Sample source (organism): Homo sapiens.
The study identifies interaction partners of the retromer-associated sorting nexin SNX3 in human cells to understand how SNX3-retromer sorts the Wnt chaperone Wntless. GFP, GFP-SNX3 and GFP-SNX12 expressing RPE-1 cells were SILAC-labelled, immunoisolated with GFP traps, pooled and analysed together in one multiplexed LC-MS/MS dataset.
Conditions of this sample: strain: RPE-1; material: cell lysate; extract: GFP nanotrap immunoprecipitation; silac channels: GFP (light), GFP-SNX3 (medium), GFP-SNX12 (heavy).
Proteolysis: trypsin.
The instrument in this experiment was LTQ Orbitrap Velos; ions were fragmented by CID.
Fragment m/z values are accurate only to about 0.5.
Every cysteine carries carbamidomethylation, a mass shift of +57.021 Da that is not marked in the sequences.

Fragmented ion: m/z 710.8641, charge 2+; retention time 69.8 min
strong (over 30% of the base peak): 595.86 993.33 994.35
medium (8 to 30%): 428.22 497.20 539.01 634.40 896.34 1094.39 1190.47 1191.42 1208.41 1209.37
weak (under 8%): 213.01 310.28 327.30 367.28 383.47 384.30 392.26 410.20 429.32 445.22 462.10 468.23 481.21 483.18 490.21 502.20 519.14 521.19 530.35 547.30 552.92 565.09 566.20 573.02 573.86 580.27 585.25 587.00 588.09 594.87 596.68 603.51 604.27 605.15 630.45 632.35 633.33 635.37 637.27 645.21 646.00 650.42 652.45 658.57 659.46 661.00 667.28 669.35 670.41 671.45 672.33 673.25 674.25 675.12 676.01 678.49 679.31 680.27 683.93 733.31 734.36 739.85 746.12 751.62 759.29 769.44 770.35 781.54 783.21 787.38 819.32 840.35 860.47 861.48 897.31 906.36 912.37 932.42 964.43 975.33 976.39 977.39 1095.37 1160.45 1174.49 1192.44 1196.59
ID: LVNTPYVDNSYK[Label:13C(6)15N(2)]
P(correct): 0.99
Mods: a heavy SILAC label on K12 | Formula: C58[13C]6H97N13[15N]2O21 | Calculated mass: 1419.7125 Da | Precursor mass error: +0.8 ppm | Matched intensity: 60% | Cleavages seen: 7 of 11 | Source protein: Serine beta-lactamase-like protein LACTB, mitochondrial (LACTB, P83111) | Species: Homo sapiens | Measured neutral mass: 1419.714 Da
Explained peaks:
993.33: y8
595.86: y10-18^2+
994.35: y8 M+1
1208.41: y10
497.20: a5 or y8^2+
1209.37: y10 M+1
1191.42: y10-17
1094.39: y9
1190.47: y10-18
428.22: b4
896.34: y7
519.14: y4
1095.37: y9 M+1
733.31: y6
410.20: b4-18
897.31: y7 M+1
770.35: b7-17
213.01: b2
976.39: y8-17
1192.44: y10-17 M+1
975.33: y8-18
429.32: b4 M+1
787.38: b7